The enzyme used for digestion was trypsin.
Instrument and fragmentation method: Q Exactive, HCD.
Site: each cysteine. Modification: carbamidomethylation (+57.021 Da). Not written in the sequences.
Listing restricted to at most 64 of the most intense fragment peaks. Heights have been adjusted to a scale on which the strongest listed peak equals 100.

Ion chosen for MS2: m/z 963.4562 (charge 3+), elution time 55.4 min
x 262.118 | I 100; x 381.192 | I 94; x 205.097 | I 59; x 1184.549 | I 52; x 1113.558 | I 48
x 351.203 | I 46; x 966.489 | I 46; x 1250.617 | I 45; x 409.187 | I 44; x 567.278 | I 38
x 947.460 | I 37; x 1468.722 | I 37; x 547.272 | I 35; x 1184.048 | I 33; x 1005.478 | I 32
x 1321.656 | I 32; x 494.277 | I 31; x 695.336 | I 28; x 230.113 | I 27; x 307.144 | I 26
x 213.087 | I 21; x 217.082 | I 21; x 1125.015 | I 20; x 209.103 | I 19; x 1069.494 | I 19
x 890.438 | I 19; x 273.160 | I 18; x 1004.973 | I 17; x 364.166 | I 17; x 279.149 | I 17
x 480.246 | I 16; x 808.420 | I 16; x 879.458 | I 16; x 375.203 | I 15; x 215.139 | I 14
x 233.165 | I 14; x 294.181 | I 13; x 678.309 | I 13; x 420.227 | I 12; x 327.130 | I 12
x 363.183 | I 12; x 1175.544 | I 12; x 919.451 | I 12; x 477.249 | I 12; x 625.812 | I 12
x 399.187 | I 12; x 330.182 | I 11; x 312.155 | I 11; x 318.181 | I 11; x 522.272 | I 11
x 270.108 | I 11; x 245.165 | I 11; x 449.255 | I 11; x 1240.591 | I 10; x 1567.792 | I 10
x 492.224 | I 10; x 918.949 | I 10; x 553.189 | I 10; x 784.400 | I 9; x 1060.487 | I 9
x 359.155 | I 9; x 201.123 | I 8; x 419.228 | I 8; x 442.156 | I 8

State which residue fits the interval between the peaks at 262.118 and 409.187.
Subtraction gives 147.069, which matches the residue mass of phenylalanine (F) (147.068).

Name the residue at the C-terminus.
The residue is lysine (K).

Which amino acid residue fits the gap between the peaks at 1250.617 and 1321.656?
That is a gap of 71.039, so it matches alanine (A) (residue mass 71.037).

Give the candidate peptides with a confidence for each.
#1 GFGFITQEN[Deamidated]GGPDVFAHFSAIQSEGFK (99%)

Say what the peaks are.
  205.097 b2
  209.103 AH internal
  213.087 PD internal
  215.139 IT internal
  217.082 SE internal
  230.113 TQ internal
  262.118 b3
  270.108 GPD internal
  294.181 y2
  312.155 PDV internal
  318.181 GFI internal
  327.130 N[Deamidated]GGP internal
  351.203 y3
  359.155 TQE internal
  381.192 a4
  409.187 b4
  419.228 GFIT internal
  480.246 y4
  494.277 a5
  522.272 b5
  567.278 y5
  625.812 y11^2
  678.309 y6-NH3
  695.336 y6
  784.400 y14^2
  808.420 y7
  879.458 y8
  890.438 y16^2
  918.949 y17^2
  919.451 y17^2 iso1
  947.460 y18^2
  966.489 y9
  1004.973 y19^2
  1005.478 y19^2 iso1
  1060.487 y20-H2O^2
  1069.494 y20^2
  1113.558 y10
  1125.015 y21-NH3^2
  1175.544 y22-NH3^2
  1184.048 y22^2
  1184.549 y22^2 iso1
  1240.591 y23^2
  1250.617 y11
  1321.656 y12
  1468.722 y13
  1567.792 y14

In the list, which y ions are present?
y2, y3, y4, y5, y6, y7, y8, y9, y10, y11, y12, y13, y14, y16, y17, y18, y19, y20, y22 and y23.

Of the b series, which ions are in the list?
b2, b3, b4 and b5.